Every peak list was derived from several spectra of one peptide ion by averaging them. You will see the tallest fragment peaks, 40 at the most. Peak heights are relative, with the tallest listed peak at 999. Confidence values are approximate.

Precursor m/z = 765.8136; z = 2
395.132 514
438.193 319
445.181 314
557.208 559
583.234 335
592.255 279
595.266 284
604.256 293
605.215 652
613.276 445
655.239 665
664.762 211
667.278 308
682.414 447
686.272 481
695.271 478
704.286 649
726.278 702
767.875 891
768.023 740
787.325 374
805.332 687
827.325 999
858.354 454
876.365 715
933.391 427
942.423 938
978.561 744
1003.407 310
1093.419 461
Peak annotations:
438.193 y4+
655.239 y6+ +GC[Carbamidomethyl]
726.278 y7+ +A
827.325 y8+ +T
445.181 b4+
605.215 b5+ +C[Carbamidomethyl]
704.286 b6+ +V
805.332 b7+ +T
876.365 b8+ +A
933.391 b9+ +G
1093.419 b10+ +C[Carbamidomethyl]
686.272 b6-H2O+
787.325 b7-H2O+
858.354 b8-H2O+
395.132 internal-C[Carbamidomethyl]YA
Leading candidate: SIEDC[Carbamidomethyl]VTAGC[Carbamidomethyl]YAAN
Assignment confidence: near certain, 99%
Formula: C61H95N17O25S2; Calculated monoisotopic mass: 1529.6126 Da; Intensity explained: 54%; Order taken from the database: S1-D4, Y11-N14

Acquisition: Biological source: Zea mays. Peptide fragmentation: CID.